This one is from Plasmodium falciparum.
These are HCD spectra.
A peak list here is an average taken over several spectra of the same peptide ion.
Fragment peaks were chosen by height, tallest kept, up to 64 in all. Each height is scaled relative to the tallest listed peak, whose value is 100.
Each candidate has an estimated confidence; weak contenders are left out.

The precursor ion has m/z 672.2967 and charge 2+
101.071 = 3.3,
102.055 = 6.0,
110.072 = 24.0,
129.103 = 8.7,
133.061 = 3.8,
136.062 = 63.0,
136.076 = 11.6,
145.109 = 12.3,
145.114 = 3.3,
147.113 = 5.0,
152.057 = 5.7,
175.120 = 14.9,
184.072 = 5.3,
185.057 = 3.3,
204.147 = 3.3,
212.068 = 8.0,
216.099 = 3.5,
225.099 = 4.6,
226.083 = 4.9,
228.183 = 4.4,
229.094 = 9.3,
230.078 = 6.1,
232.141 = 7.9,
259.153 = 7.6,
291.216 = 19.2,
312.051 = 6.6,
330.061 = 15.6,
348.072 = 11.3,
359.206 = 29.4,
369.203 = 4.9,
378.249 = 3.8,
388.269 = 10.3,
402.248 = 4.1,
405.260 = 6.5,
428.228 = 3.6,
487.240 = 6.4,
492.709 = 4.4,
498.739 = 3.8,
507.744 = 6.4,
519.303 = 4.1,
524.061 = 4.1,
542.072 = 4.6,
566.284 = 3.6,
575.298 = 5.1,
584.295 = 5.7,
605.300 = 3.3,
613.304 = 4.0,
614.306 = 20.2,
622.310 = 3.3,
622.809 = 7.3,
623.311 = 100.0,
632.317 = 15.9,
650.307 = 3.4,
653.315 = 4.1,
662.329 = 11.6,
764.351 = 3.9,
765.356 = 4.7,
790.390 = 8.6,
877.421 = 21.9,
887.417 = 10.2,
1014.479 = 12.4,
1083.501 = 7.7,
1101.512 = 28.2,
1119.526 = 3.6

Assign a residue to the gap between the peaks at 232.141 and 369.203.
The difference is 137.062, which corresponds to histidine (H), residue mass 137.059.

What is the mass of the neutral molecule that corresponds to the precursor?
It comes to 1342.579 Da, via (m/z − 1.00728) × 2.

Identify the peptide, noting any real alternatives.
[+144.1021]-SHSQSFS[+79.9663]PSR - 98%

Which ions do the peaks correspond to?
101.07 (Q immonium), 110.07 (H immonium), 145.11 (cleaved tag), 175.12 (y1), 204.15 (a1), 216.10 (int SQ), 225.10 (int HS), 232.14 (b1), 359.21 (y3), 369.20 (b2), 507.74 (y9-H3PO4^2), 566.28 (b4-H2O), 575.30 (y5-H3PO4), 584.30 (b4), 623.31 (precursor-H3PO4^2), 653.32 (b5-H2O), 662.33 (y6-H3PO4), 790.39 (y7-H3PO4), 877.42 (y8-H3PO4), 887.42 (b7-H3PO4), 1014.48 (y9-H3PO4)

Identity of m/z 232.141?
m/z 232.141: b1, the first residue (S), charge 1+.